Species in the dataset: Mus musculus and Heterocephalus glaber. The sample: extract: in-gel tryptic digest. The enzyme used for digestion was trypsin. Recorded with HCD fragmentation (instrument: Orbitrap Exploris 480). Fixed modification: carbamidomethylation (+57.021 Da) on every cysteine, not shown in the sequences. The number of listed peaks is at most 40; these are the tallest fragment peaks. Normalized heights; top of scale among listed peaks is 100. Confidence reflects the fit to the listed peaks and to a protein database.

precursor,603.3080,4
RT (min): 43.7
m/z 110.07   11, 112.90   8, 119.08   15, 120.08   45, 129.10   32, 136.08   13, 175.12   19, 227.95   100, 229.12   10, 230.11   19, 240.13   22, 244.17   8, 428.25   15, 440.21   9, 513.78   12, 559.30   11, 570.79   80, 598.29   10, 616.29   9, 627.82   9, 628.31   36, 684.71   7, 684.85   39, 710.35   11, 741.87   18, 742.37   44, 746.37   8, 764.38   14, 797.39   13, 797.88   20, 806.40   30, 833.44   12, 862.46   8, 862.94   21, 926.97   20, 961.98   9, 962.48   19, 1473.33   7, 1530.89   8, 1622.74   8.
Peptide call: TQEKAQLQDLN(deam)DRFASFIER
Estimated confidence: almost certain, 98%
Formula: C104H164N30O36
Calculated mass: 2409.1925 Da
Explained intensity: 51%
Cleavages seen: 10 of 19
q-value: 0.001
Neutral mass: 2409.203 Da
Ions assigned:
F immonium: 120.08
y_1: 175.12
internal DL: 229.12
b_2: 230.11
y_9²⁺: 570.79
y_10²⁺: 628.31
y_11²⁺: 684.85
y_12²⁺: 742.37
y_13-H2O²⁺: 797.39
y_13-NH3²⁺: 797.88
y_13²⁺: 806.40
y_14²⁺: 862.94
y_15²⁺: 926.97
y_16²⁺: 962.48